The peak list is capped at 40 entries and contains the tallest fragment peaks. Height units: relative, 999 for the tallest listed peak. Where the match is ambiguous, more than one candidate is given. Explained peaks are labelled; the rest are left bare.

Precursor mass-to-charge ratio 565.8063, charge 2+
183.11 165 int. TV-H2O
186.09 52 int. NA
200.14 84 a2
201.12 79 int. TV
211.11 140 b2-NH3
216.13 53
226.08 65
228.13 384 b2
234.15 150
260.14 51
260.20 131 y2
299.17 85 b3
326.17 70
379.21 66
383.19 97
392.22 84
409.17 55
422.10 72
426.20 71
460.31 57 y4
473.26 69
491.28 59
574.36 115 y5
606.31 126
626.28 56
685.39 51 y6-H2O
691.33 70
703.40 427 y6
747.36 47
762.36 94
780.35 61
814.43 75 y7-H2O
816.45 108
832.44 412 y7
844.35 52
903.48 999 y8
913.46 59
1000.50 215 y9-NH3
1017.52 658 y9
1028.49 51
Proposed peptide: INAEENTVLK - 99%
Modifications: none
Organism: Saccharomyces cerevisiae
Observed mass: 1129.598 Da
Order taken from the database: T7-V8, L9-K10

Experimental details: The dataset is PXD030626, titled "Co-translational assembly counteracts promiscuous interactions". Sampled organism(s): Saccharomyces cerevisiae. The sample: material: affinity pull-down eluate. Proteolysis was carried out with trypsin. The data come from Orbitrap Fusion Lumos. Fragments with a clear isotope pattern were recalculated as singly charged ions.